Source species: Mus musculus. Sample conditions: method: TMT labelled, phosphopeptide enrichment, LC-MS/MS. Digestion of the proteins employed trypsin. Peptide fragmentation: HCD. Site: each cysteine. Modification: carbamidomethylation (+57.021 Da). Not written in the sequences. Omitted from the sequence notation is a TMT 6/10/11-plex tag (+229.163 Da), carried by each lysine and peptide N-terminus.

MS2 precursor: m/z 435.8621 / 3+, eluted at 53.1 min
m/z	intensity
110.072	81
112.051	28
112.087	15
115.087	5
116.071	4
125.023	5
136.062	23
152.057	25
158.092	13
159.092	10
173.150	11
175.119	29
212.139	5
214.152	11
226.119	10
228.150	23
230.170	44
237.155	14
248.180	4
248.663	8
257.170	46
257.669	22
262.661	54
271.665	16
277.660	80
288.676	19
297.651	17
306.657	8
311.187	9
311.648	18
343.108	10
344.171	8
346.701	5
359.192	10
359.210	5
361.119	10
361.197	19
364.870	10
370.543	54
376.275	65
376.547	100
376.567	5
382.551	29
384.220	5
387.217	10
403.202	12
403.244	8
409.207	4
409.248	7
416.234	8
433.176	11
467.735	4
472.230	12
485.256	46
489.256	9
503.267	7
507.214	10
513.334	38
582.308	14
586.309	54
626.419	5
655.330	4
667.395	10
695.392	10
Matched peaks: 112.087 (immonium R-NH3), 158.092 (y1-NH3), 159.092 (immonium W), 175.119 (y1), 228.150 (b2-H3PO4²⁺), 230.170 (intact tag), 311.648 (b3-H3PO4²⁺), 344.171 (y2-NH3), 361.197 (y2), 403.202 (parent-H3PO4³⁺), 472.230 (y3-NH3), 489.256 (y3), 586.309 (y4), 655.330 (y5-H3PO4)
Putative IDs:
#1 S(+79.97)RS(+79.97)PQWR	0.99
Modified residues: phosphorylation on S1 and phosphorylation on S3 | Elemental formula: C47[13C]4H83N16[15N]O19P2 | Precursor mass error: +1.1 ppm | Intensity explained: 21% | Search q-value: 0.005 | From protein: Serine/arginine repetitive matrix protein 2 (Srrm2, Q8BTI8) | Taxon: Mus musculus | Measured neutral mass: 1304.564 Da | Residues the ladder does not order: S1-S3